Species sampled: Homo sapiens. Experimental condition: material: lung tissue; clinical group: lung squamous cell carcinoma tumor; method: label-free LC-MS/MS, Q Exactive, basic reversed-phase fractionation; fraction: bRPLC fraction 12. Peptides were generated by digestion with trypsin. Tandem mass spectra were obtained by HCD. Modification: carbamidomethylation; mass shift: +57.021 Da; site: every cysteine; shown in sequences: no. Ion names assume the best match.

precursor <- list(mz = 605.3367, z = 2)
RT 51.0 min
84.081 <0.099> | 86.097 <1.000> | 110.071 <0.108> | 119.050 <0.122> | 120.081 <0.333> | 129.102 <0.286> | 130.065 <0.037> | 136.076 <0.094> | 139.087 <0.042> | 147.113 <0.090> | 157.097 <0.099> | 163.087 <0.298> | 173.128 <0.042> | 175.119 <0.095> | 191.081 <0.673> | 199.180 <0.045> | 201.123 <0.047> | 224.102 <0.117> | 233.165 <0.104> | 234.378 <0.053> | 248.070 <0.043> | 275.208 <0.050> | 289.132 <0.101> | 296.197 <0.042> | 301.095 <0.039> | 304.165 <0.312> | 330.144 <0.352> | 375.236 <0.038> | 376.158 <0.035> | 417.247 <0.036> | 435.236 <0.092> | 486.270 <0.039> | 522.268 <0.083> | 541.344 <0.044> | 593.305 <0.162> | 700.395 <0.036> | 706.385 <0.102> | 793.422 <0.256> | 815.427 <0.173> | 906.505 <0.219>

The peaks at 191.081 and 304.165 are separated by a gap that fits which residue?
Peak-to-peak difference 113.084; matches leucine or isoleucine (L/I), residue mass 113.084.

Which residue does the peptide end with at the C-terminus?
Lysine, i.e. K.

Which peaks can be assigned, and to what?
147.11 y1
275.21 y2
435.24 y3
522.27 y4
593.31 y5
706.39 y6
793.42 y7
906.51 y8
191.08 b1
304.17 b2
417.25 b3
129.10 y1-18
486.27 b4-18
163.09 a1
173.13 int LS-28
201.12 int LS
248.07 int SC
289.13 int CK
84.08 Imm-K-17
86.10 Imm-L/I
120.08 Imm-F

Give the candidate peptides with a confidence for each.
{"(+43.01)-FILSLASCKK": 0.99}